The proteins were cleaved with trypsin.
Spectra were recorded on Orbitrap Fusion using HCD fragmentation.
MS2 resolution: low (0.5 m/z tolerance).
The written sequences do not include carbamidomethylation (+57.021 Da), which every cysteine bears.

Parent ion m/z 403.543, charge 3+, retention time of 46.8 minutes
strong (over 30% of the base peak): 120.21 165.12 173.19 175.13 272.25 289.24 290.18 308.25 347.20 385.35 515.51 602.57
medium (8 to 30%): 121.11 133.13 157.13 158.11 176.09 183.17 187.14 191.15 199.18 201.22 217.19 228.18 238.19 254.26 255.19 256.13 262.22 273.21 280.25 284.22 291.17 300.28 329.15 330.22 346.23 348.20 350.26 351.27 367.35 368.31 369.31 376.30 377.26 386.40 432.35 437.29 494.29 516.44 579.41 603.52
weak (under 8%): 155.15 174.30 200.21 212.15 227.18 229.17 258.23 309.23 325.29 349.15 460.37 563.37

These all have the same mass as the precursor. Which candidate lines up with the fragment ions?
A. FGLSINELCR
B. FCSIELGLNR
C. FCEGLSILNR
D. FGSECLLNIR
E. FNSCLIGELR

Option C.

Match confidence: very high, 99%
Fragment ions: immonium F (120.21), y1 (175.13), y4 2+ (258.23), a2 (280.25), y2 (289.24), b2 (308.25), b3 (437.29), b4 (494.29), y4 (515.51), y4 isotope (516.44), y5 (602.57), y5 isotope (603.52)